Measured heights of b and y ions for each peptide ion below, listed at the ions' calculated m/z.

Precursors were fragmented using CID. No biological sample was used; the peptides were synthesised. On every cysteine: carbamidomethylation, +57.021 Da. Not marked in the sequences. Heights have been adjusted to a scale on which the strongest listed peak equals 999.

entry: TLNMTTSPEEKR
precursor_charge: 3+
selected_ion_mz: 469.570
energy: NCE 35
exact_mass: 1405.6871
mz: [215.139, 216.632, 329.182, 329.680, 423.719, 432.257, 460.222, 539.763, 596.785, 653.327, 658.352]
height: [80, 10, 30, 20, 20, 10, 30, 60, 999, 20, 20]
assignment: ["b(2)", "y(3) 2+", "b(3)", "y(5) 2+", "y(7) 2+", "y(3)", "b(4)", "y(9) 2+", "y(10) 2+", "y(11) 2+", "y(5)"]

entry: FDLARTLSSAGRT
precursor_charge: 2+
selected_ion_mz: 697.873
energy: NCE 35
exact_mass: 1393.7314
mz: [263.103, 376.187, 404.225, 447.224, 452.748, 474.765, 491.257, 510.283, 531.783, 560.293, 566.825, 578.289, 603.325, 624.339, 638.344, 691.373, 792.421, 817.457, 904.489, 948.522, 991.521, 1062.558, 1119.579]
height: [86, 86, 57, 57, 29, 29, 114, 57, 57, 114, 200, 257, 200, 314, 999, 57, 400, 171, 114, 57, 57, 114, 86]
assignment: ["b(2)", "b(3)", "y(4)", "b(4)", "b(8) 2+", "y(9) 2+", "y(5)", "y(10) 2+", "b(10) 2+", "b(11) 2+", "y(11) 2+", "y(6)", "b(5)", "y(12) 2+", "b(12) 2+", "y(7)", "y(8)", "b(7)", "b(8)", "y(9)", "b(9)", "b(10)", "b(11)"]

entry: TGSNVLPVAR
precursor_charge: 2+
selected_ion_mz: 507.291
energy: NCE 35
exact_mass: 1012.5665
mz: [159.076, 175.119, 246.156, 345.224, 360.151, 428.256, 442.277, 459.220, 555.361, 572.304, 654.430, 768.473, 839.462, 855.505]
height: [10, 20, 40, 10, 40, 70, 959, 290, 999, 190, 140, 80, 30, 30]
assignment: ["b(2)", "y(1)", "y(2)", "y(3)", "b(4)", "y(8) 2+", "y(4)", "b(5)", "y(5)", "b(6)", "y(6)", "y(7)", "b(9)", "y(8)"]

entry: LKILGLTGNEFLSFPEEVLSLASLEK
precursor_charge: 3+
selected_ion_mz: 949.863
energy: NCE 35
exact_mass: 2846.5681
mz: [276.155, 355.270, 370.257, 374.216, 389.239, 455.790, 468.354, 476.271, 525.376, 547.309, 593.845, 609.335, 638.460, 650.387, 657.861, 660.393, 693.903, 731.395, 739.508, 747.425, 767.437, 774.911, 796.529, 815.964, 831.453, 860.509, 880.485, 904.988, 910.572, 959.577, 969.509, 994.541, 1026.530, 1039.615, 1051.083, 1055.041, 1088.620, 1094.599, 1105.565, 1151.141, 1162.107, 1186.683, 1190.618, 1217.662, 1230.175, 1286.717, 1299.767, 1303.702, 1314.715, 1351.239, 1367.749, 1386.799, 1461.784, 1533.868, 1548.816]
height: [10, 20, 10, 10, 40, 10, 30, 260, 80, 180, 30, 20, 100, 30, 719, 170, 40, 280, 60, 450, 190, 30, 50, 100, 60, 370, 70, 30, 40, 140, 10, 110, 20, 30, 90, 10, 120, 160, 60, 70, 40, 290, 50, 140, 30, 60, 100, 80, 999, 50, 20, 100, 100, 280, 90]
assignment: ["y(2)", "b(3)", "b(7) 2+", "y(7) 2+", "y(3)", "b(9) 2+", "b(4)", "y(4)", "b(5)", "y(5)", "b(11) 2+", "y(11) 2+", "b(6)", "b(12) 2+", "y(12) 2+", "y(6)", "b(13) 2+", "y(13) 2+", "b(7)", "y(7)", "b(14) 2+", "y(14) 2+", "b(8)", "b(15) 2+", "y(15) 2+", "y(8)", "b(16) 2+", "y(16) 2+", "b(9)", "y(9)", "y(17) 2+", "b(18) 2+", "y(18) 2+", "b(10)", "b(19) 2+", "y(19) 2+", "y(10)", "b(20) 2+", "y(20) 2+", "b(21) 2+", "y(21) 2+", "b(11)", "y(22) 2+", "y(11)", "b(23) 2+", "b(24) 2+", "b(12)", "y(24) 2+", "y(12)", "b(25) 2+", "y(25) 2+", "b(13)", "y(13)", "b(14)", "y(14)"]

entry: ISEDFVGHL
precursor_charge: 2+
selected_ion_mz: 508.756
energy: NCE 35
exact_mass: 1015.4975
mz: [201.123, 213.129, 269.161, 326.182, 330.166, 344.177, 408.698, 425.251, 443.209, 445.193, 452.214, 572.319, 592.261, 687.346, 691.330, 748.351, 816.389, 885.410, 903.421]
height: [270, 10, 40, 380, 40, 20, 100, 250, 110, 170, 140, 210, 80, 390, 100, 10, 999, 90, 529]
assignment: ["b(2)", "y(4) 2+", "y(2)", "y(3)", "b(3)", "y(6) 2+", "y(7) 2+", "y(4)", "b(8) 2+", "b(4)", "y(8) 2+", "y(5)", "b(5)", "y(6)", "b(6)", "b(7)", "y(7)", "b(8)", "y(8)"]

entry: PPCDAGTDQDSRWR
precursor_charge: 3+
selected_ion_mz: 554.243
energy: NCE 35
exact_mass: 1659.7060
mz: [175.119, 302.669, 355.143, 361.198, 424.212, 470.170, 481.726, 517.299, 532.249, 541.208, 560.760, 596.279, 598.229, 604.331, 650.765, 653.792, 699.277, 719.358, 733.807, 743.804, 782.334, 814.304, 847.417, 1057.389]
height: [82, 795, 41, 61, 591, 285, 61, 61, 61, 61, 61, 673, 102, 61, 41, 265, 61, 20, 551, 143, 999, 265, 41, 163]
assignment: ["y(1)", "y(4) 2+", "b(3)", "y(2)", "y(6) 2+", "b(4)", "y(7) 2+", "y(3)", "y(8) 2+", "b(5)", "y(9) 2+", "y(10) 2+", "b(6)", "y(4)", "b(12) 2+", "y(11) 2+", "b(7)", "y(5)", "y(12) 2+", "b(13) 2+", "y(13) 2+", "b(8)", "y(6)", "b(10)"]

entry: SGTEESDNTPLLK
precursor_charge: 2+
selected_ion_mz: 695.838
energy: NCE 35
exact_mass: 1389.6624
mz: [246.108, 260.197, 373.281, 375.151, 444.245, 470.334, 504.194, 571.381, 573.288, 591.226, 623.812, 652.322, 685.424, 706.253, 800.451, 820.296, 887.483, 921.343, 1016.526, 1018.396, 1131.480, 1145.568, 1244.564, 1246.616]
height: [30, 80, 30, 110, 10, 979, 200, 210, 150, 60, 180, 30, 130, 80, 330, 100, 999, 350, 569, 30, 90, 160, 260, 20]
assignment: ["b(3)", "y(2)", "y(3)", "b(4)", "y(8) 2+", "y(4)", "b(5)", "y(5)", "y(10) 2+", "b(6)", "y(11) 2+", "y(12) 2+", "y(6)", "b(7)", "y(7)", "b(8)", "y(8)", "b(9)", "y(9)", "b(10)", "b(11)", "y(10)", "b(12)", "y(11)"]

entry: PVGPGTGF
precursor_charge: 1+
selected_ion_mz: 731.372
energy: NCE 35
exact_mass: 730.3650
mz: [324.155, 408.224, 478.230, 509.272, 535.251, 566.293, 634.320]
height: [30, 30, 470, 110, 999, 90, 50]
assignment: ["y(3)", "b(5)", "y(5)", "b(6)", "y(6)", "b(7)", "y(7)"]

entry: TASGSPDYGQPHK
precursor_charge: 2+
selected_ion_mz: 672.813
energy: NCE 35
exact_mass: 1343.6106
mz: [260.124, 284.172, 381.224, 404.178, 471.227, 509.283, 514.743, 543.254, 566.305, 586.770, 599.760, 616.257, 622.289, 729.368, 779.321, 836.342, 844.395, 941.448, 964.401, 1028.480, 1085.501, 1172.533, 1198.512]
height: [10, 10, 240, 90, 200, 10, 50, 120, 130, 779, 20, 70, 30, 210, 30, 10, 40, 999, 130, 80, 90, 120, 60]
assignment: ["b(3)", "y(2)", "y(3)", "b(5)", "y(8) 2+", "y(4)", "y(9) 2+", "y(10) 2+", "y(5)", "y(11) 2+", "b(12) 2+", "b(7)", "y(12) 2+", "y(6)", "b(8)", "b(9)", "y(7)", "y(8)", "b(10)", "y(9)", "y(10)", "y(11)", "b(12)"]